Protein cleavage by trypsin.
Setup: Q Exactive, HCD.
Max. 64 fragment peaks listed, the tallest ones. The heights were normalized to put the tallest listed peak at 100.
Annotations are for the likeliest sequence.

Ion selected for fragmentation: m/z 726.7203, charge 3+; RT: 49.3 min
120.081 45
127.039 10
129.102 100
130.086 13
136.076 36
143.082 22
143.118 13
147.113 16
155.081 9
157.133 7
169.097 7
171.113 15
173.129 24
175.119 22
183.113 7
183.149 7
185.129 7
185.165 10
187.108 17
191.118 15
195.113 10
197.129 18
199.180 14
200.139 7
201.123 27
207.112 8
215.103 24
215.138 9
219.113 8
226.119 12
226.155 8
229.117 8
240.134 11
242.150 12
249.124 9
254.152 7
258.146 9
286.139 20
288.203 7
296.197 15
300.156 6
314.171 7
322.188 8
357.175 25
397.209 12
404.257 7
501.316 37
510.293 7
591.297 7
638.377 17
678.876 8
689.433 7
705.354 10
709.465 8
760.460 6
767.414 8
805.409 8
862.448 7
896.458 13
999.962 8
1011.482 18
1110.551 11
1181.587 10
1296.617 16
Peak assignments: [(147.113, "y1"), (404.257, "y3"), (501.316, "y4"), (638.377, "y5"), (767.414, "y6"), (896.458, "y7"), (1011.482, "y8"), (1110.551, "y9"), (1181.587, "y10"), (591.297, "y10++"), (1296.617, "y11"), (705.354, "y12++"), (805.409, "y14++"), (143.082, "b2"), (242.150, "b3"), (357.175, "b4"), (129.102, "y1-H2O"), (130.086, "y1-NH3"), (286.139, "internal AVD"), (300.156, "internal IDA"), (314.171, "internal VDV")]
Ranking: {"AAVDVLSLIDAVDEEHPRTK": "99%"}
Elemental formula: C94H156N26O33; Observed mass: 2177.139 Da